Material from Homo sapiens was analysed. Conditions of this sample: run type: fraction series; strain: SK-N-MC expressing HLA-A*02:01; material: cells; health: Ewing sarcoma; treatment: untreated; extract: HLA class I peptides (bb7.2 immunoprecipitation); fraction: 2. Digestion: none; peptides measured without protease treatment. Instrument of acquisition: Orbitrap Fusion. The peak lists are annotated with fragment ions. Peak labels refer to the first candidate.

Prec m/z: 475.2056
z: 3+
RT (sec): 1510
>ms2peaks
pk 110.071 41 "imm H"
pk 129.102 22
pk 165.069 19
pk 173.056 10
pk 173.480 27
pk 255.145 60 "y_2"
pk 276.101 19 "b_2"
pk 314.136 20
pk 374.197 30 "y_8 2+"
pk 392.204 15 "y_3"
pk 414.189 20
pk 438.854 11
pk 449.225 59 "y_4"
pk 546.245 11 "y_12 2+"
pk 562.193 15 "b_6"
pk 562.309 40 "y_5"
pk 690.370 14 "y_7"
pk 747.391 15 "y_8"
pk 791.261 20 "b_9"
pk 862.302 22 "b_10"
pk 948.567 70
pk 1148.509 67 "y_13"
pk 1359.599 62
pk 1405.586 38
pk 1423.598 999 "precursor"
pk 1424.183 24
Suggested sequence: M[Oxidation]QGGDGDGGALGHHV 0.99
PTMs: oxidation on M1
Elemental formula: C56H86N20O22S
Monoisotopic mass: 1422.5946 Da
Bonds covered: 10 of 14
Protein match: Septin-2 (SEPTIN2, Q15019)
Residues: 347-361
Order taken from the database: M1-Q2, G4-G6, H14-V15